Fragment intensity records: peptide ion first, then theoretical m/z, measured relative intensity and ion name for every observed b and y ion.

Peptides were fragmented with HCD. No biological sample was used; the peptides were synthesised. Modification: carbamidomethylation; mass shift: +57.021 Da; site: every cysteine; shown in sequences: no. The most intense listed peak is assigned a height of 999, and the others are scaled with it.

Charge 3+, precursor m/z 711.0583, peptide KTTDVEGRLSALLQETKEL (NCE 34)
    (132.102, 390) y1
    (230.150, 999) b2
    (261.145, 42) y2
    (331.198, 54) b3
    (389.239, 381) y3
    (430.740, 28) y7^2+
    (444.233, 65) b8^2+
    (446.225, 174) b4
    (490.287, 212) y4
    (544.291, 53) b10^2+
    (545.293, 63) b5
    (566.316, 39) y10^2+
    (579.809, 219) b11^2+
    (619.330, 141) y5
    (622.858, 138) y11^2+
    (636.351, 585) b12^2+
    (692.893, 447) b13^2+
    (747.388, 90) y6
    (756.923, 283) b14^2+
    (793.941, 48) y14^2+
    (821.444, 313) b15^2+
    (843.475, 130) y15^2+
    (860.472, 75) y7
    (871.968, 179) b16^2+
    (900.989, 50) y16^2+
    (936.015, 95) b17^2+
    (951.513, 240) y17^2+
    (973.556, 74) y8
    (1000.537, 46) b18^2+
    (1000.542, 46) b9
    (1002.036, 227) y18^2+
    (1158.611, 57) b11
    (1271.695, 84) b12
    (1384.779, 88) b13

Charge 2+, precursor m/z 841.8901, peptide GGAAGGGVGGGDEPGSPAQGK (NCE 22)
    (204.134, 244) y2
    (257.124, 62) b4
    (314.146, 60) b5
    (332.193, 124) y3
    (371.167, 103) b6
    (428.189, 97) b7
    (500.283, 892) y5
    (527.257, 514) b8
    (584.279, 106) b9
    (698.322, 101) b11
    (713.831, 342) y17^2+
    (741.389, 999) y8
    (749.350, 130) y18^2+
    (813.349, 161) b12
    (870.432, 84) y9
    (942.391, 550) b13
    (985.458, 104) y10
    (1042.480, 140) y11
    (1096.465, 106) b15
    (1099.501, 253) y12
    (1156.523, 962) y13
    (1183.497, 373) b16
    (1312.613, 111) y15
    (1351.587, 114) b18
    (1426.656, 75) y17

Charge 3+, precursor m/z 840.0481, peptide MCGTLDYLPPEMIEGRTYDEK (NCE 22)
    (147.113, 16) y1
    (276.155, 25) y2
    (292.078, 72) b2
    (349.100, 13) b3
    (450.148, 29) b4
    (563.232, 21) b5
    (678.259, 16) b6
    (782.869, 227) y13^2+
    (811.394, 23) y6
    (839.411, 999) y14^2+
    (920.943, 53) y15^2+
    (954.406, 25) b8
    (978.456, 107) y16^2+
    (1034.998, 75) y17^2+
    (1085.522, 41) y18^2+
    (1114.033, 105) y19^2+
    (1121.995, 14) b19^2+
    (1194.048, 18) y20^2+

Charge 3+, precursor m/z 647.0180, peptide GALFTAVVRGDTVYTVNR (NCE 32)
    (129.066, 36) b2
    (175.119, 57) y1
    (242.150, 229) b3
    (326.674, 18) y5^2+
    (388.230, 30) y3
    (389.218, 22) b4
    (489.278, 64) y4
    (490.266, 31) b5
    (561.303, 33) b6
    (590.807, 36) y10^2+
    (640.341, 107) y11^2+
    (652.341, 150) y5
    (689.875, 208) y12^2+
    (725.394, 454) y13^2+
    (725.888, 349) b14^2+
    (751.410, 27) y6
    (775.918, 999) y14^2+
    (776.412, 889) b15^2+
    (849.452, 726) y15^2+
    (852.457, 80) y7
    (905.994, 120) y16^2+
    (1024.506, 44) y9
    (1188.637, 14) b12

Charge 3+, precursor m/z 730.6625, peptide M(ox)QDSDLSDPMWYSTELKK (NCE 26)
    (147.113, 249) y1
    (276.101, 267) b2
    (388.292, 49) y3
    (391.128, 66) b3
    (527.782, 227) y8^2+
    (593.187, 151) b5
    (618.382, 56) y5
    (641.829, 999) y10^2+
    (699.342, 190) y11^2+
    (705.414, 326) y6
    (706.271, 143) b6
    (742.858, 199) y12^2+
    (799.400, 175) y13^2+
    (856.914, 72) y14^2+
    (868.477, 571) y7
    (900.430, 363) y15^2+
    (908.330, 460) b8
    (957.943, 585) y16^2+
    (1054.557, 382) y8
    (1136.423, 236) b10
    (1282.650, 227) y10

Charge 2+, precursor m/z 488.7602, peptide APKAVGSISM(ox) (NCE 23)
    (166.053, 519) y1
    (169.097, 42) b2
    (253.085, 999) y2
    (297.192, 56) b3
    (306.179, 2) b7^2+
    (362.721, 13) b8^2+
    (366.169, 95) y3
    (368.229, 83) b4
    (404.715, 13) y8^2+
    (406.237, 43) b9^2+
    (453.242, 262) y9^2+
    (467.298, 333) b5
    (510.223, 249) y5
    (524.319, 58) b6
    (609.291, 60) y6
    (611.351, 115) b7
    (680.328, 51) y7
    (724.435, 533) b8
    (808.423, 68) y8
    (811.467, 333) b9
    (905.476, 15) y9

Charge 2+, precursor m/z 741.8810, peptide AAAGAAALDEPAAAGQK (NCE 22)
    (143.081, 57) b2
    (147.113, 72) y1
    (214.119, 81) b3
    (271.140, 188) b4
    (332.193, 170) y3
    (342.177, 616) b5
    (403.230, 180) y4
    (413.214, 690) b6
    (474.267, 75) y5
    (484.251, 800) b7
    (571.296, 82) y12^2+
    (597.336, 427) b8
    (635.325, 117) y14^2+
    (642.357, 539) y7
    (670.844, 252) y15^2+
    (706.362, 69) y16^2+
    (712.362, 232) b9
    (771.400, 300) y8
    (841.405, 202) b10
    (886.427, 999) y9
    (999.511, 800) y10
    (1009.495, 53) b12
    (1070.548, 742) y11
    (1141.585, 526) y12
    (1151.569, 88) b14
    (1212.622, 57) y13

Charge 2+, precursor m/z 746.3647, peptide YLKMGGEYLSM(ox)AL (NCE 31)
    (132.102, 288) y1
    (203.139, 665) y2
    (277.155, 614) b2
    (350.174, 505) y3
    (405.250, 116) b3
    (437.206, 487) y4
    (471.723, 164) b8^2+
    (528.265, 135) b9^2+
    (536.290, 369) b4
    (550.291, 57) y5
    (571.781, 151) b10^2+
    (593.312, 125) b5
    (645.299, 154) b11^2+
    (650.333, 51) b6
    (713.354, 55) y6
    (779.376, 999) b7
    (942.439, 699) b8
    (1055.523, 617) b9
    (1142.555, 209) b10
    (1215.575, 412) y11
    (1289.590, 137) b11

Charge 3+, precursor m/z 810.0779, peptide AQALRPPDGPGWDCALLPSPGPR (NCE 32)
    (175.119, 12) y1
    (200.103, 157) b2
    (213.627, 9) y4^2+
    (271.140, 95) b3
    (272.172, 6) y2
    (305.669, 52) y6^2+
    (329.193, 7) y3
    (362.211, 10) y7^2+
    (384.224, 14) b4
    (426.246, 113) y4
    (513.278, 44) y5
    (530.780, 11) b11^2+
    (540.325, 266) b5
    (610.331, 999) y6
    (623.820, 32) b12^2+
    (681.333, 18) b13^2+
    (723.415, 315) y7
    (761.349, 61) b14^2+
    (796.867, 122) b15^2+
    (836.499, 233) y8
    (849.458, 91) b8
    (853.409, 95) b16^2+
    (906.479, 61) b9
    (907.536, 107) y9
    (909.951, 50) b17^2+
    (944.954, 101) y18^2+
    (1023.005, 46) y19^2+
    (1060.553, 70) b11
    (1067.567, 95) y10
    (1079.547, 49) y20^2+
    (1115.065, 130) y21^2+
    (1182.594, 92) y11
    (1246.633, 25) b12
    (1361.660, 35) b13
    (1368.673, 9) y12
    (1425.694, 13) y13
    (1521.690, 6) b14
    (1522.747, 6) y14
    (1579.769, 19) y15
    (1592.727, 9) b15
    (1705.812, 6) b16
    (1818.896, 8) b17